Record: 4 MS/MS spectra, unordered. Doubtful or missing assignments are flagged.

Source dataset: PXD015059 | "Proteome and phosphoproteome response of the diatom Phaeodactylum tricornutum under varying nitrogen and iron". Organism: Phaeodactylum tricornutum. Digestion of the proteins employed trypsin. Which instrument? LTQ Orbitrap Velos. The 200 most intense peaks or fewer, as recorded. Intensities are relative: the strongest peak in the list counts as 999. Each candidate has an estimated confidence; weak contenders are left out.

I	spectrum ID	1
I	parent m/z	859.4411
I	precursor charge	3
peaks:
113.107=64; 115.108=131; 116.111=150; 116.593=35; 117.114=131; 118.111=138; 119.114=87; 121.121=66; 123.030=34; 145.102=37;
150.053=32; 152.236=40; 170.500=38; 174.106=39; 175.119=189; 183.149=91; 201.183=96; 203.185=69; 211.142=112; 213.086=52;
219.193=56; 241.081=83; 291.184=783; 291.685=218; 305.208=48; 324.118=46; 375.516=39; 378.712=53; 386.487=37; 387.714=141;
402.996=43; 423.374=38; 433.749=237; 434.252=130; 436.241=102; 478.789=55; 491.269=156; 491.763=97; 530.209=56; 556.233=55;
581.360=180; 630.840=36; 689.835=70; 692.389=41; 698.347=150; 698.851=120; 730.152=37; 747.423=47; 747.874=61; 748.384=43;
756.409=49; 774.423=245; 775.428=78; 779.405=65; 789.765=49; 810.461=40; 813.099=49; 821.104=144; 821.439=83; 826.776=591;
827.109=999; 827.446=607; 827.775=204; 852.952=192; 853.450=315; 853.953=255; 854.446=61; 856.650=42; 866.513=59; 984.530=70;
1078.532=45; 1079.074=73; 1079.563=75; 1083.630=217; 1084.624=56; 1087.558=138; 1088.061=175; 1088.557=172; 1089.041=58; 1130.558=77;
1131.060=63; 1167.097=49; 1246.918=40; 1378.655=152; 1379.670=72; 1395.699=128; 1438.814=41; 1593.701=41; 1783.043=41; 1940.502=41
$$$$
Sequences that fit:
#1 [+42.0106]-S[+79.9663]ETK[+304.2054]PLVPTTDDAVDHLRR, 90%
#2 [+42.0106]-SET[+79.9663]K[+304.2054]PLVPTTDDAVDHLRR, 5%
The fragments leave the site open.
Fragment matches under the best match: tag reporter (113.11) | tag reporter (115.11) | tag reporter (116.11) | tag reporter (117.11) | tag reporter (118.11) | tag reporter (119.11) | tag reporter (121.12) | y1 (175.12) | int PL-CO (183.15) | int PL (211.14) | b2-H3PO4 (241.08) | y4++ (291.18) | y4++ iso1 (291.69) | b4-H3PO4++ (387.71) | y7++ (433.75) | y7++ iso1 (434.25) | b5-H3PO4++ (436.24) | y8++ (491.27) | int PTTDD (530.21) | y4 (581.36) | b8-H2O++ (630.84) | y12-NH3++ (689.84) | y12++ (698.35) | y12++ iso1 (698.85) | y13++ (747.87) | b4-H3PO4 (774.42) | b4-H3PO4 iso1 (775.43) | y18+++ (789.77) | parent-H3PO4+++ (826.78) | parent-H3PO4+++ iso1 (827.11) | parent-H3PO4+++ iso2 (827.45) | parent-H3PO4+++ iso3 (827.78) | y15++ (852.95) | parent-H2O+++ (853.45) | y9-H2O (1078.53) | b7-H3PO4 (1083.63) | b7-H3PO4 iso1 (1084.62) | y12-NH3 (1378.66) | y12-NH3 iso1 (1379.67) | y12 (1395.70)

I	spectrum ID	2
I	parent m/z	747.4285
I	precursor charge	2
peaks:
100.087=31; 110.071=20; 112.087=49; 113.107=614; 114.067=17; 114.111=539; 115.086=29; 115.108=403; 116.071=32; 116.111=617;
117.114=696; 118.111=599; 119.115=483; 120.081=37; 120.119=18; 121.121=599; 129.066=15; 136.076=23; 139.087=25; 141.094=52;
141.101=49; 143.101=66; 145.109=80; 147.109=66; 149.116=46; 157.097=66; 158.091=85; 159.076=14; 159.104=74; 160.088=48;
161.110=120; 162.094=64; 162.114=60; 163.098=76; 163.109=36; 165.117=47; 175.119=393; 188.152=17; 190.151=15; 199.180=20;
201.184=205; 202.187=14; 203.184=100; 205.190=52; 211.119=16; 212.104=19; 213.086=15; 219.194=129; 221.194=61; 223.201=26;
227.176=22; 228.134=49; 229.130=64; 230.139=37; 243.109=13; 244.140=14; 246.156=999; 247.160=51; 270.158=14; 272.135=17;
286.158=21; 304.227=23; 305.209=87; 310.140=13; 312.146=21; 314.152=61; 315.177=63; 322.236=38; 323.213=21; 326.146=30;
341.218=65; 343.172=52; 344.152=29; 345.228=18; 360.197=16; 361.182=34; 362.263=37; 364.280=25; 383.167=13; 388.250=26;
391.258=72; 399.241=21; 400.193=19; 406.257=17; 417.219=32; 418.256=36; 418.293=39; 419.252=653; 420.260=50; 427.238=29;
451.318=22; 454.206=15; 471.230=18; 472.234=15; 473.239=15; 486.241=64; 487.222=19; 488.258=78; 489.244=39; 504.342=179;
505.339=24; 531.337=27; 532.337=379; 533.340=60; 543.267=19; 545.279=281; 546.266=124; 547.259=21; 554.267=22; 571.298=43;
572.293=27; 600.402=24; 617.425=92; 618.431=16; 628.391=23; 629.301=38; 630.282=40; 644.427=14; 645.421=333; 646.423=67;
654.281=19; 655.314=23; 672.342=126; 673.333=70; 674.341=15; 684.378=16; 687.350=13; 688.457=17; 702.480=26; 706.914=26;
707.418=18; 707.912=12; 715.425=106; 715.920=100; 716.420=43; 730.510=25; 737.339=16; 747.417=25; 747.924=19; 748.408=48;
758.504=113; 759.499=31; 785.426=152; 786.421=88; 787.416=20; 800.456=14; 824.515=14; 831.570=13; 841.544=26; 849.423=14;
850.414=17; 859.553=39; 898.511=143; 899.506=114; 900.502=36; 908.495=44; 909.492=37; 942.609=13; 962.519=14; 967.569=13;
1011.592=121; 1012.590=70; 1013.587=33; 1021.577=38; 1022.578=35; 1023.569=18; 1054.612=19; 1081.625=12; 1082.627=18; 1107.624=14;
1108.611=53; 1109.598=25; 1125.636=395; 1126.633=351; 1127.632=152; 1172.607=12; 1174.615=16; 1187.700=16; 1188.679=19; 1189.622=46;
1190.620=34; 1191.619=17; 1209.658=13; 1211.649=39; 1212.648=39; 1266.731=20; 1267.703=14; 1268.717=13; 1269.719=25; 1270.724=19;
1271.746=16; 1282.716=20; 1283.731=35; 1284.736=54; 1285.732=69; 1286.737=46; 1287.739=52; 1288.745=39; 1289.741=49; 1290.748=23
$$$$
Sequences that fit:
#1 [+304.2054]-NLLITM[+15.9949]AGNAR, 99%
Fragment matches: R-NH3 immonium (112.09) | tag reporter (113.11) | tag reporter (114.11) | tag reporter (115.11) | tag reporter (116.11) | tag reporter (117.11) | tag reporter (118.11) | tag reporter (119.12) | tag reporter (120.12) | tag reporter (121.12) | int AG (129.07) | y1-NH3 (158.09) | y1 (175.12) | int LL-CO (199.18) | int LL (227.18) | y2-NH3 (229.13) | int AGN (243.11) | y2 (246.16) | y2 iso1 (247.16) | cleaved tag (305.21) | y3-NH3 (343.17) | y3 (360.20) | a1 (391.26) | y4-NH3 (400.19) | y4 (417.22) | b1 (419.25) | y5-NH3 (471.23) | y9-NH3++ (473.24) | y5 (488.26) | a2 (504.34) | b2 (532.34) | b2 iso1 (533.34) | a3 (617.43) | a3 iso1 (618.43) | b3-NH3 (628.39) | b3 (645.42) | b3 iso1 (646.42) | y7-CH4SO (672.34) | parent-CH4SO++ (715.43) | parent-CH4SO++ iso1 (715.92) | parent-CH4SO++ iso2 (716.42) | a4 (730.51) | parent++ (747.42) | parent++ iso1 (747.92) | b4 (758.50) | y8-CH4SO (785.43) | b5-H2O (841.54) | y8 (849.42) | b5 (859.55) | y9-CH4SO (898.51) | y10-CH4SO (1011.59) | y10-CH4SO iso1 (1012.59) | y10-CH4SO iso2 (1013.59)

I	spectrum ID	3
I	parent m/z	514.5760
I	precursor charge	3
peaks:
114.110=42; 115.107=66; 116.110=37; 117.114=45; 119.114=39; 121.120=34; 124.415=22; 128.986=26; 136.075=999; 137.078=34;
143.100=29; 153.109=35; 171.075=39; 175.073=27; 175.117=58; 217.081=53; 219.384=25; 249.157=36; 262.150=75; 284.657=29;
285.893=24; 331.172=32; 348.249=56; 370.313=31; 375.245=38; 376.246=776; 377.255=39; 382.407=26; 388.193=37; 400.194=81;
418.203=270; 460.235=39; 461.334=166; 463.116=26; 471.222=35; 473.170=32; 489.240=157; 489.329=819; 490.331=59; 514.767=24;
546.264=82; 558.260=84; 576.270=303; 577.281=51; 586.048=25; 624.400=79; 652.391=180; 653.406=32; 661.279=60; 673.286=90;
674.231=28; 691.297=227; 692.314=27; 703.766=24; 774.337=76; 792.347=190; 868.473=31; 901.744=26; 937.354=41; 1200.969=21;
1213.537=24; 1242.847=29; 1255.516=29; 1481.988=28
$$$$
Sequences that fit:
#1 [+304.2054]-ALYTDSASS[+79.9663]SR, 75%
#2 [+304.2054]-ALYTDSAS[+79.9663]SSR, 20%
#3 [+304.2054]-ALYTDSASSS[+79.9663]R, 5%
The fragments leave the site open.
Fragment matches under the best match: tag reporter (114.11) | tag reporter (115.11) | tag reporter (116.11) | tag reporter (117.11) | tag reporter (119.11) | tag reporter (121.12) | Y immonium (136.08) | Y immonium iso1 (137.08) | y1 (175.12) | int TD (217.08) | y2 (262.15) | y3-H3PO4 (331.17) | a1 (348.25) | b1 (376.25) | y4-H3PO4 (418.20) | a2 (461.33) | y5-H3PO4 (489.24) | b2 (489.33) | b2 iso1 (490.33) | y6-H3PO4 (576.27) | a3 (624.40) | b3 (652.39) | y7-H3PO4 (691.30) | y8-H3PO4 (792.35)

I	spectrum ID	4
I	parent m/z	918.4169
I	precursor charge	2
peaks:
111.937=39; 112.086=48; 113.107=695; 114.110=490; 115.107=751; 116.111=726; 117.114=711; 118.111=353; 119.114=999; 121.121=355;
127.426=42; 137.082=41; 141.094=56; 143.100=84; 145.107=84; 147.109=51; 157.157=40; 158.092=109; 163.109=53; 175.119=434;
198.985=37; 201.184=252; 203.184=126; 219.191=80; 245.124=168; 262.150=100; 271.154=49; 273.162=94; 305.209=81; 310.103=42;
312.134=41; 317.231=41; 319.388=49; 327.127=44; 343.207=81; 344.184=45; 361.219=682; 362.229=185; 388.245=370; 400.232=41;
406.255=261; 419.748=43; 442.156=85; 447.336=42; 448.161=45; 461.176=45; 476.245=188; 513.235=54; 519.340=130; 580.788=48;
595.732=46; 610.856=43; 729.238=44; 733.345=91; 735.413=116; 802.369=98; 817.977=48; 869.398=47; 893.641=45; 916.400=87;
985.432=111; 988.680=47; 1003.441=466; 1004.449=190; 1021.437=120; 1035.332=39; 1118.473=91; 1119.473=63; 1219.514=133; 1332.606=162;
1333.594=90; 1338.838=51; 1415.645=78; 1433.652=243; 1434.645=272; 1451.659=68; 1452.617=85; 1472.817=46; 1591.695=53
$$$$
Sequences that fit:
#1 [+304.2054]-TLTDSNS[+79.9663]QEDVSR, 98%
Fragment matches: R-NH3 immonium (112.09) | tag reporter (113.11) | tag reporter (114.11) | tag reporter (115.11) | tag reporter (116.11) | tag reporter (117.11) | tag reporter (118.11) | tag reporter (119.11) | tag reporter (121.12) | y1-NH3 (158.09) | y1 (175.12) | y2-NH3 (245.12) | y2 (262.15) | cleaved tag (305.21) | y3-H2O (343.21) | y3 (361.22) | b1 (406.26) | y7-NH3++ (442.16) | y4 (476.25) | b2 (519.34) | y6 (733.35) | b4 (735.41) | y7-H3PO4 (802.37) | y8-H3PO4 (916.40) | y9-H3PO4 (1003.44) | y9-H3PO4 iso1 (1004.45) | y10-H3PO4 (1118.47) | y10-H3PO4 iso1 (1119.47) | y11-H3PO4 (1219.51) | y12-H3PO4 (1332.61)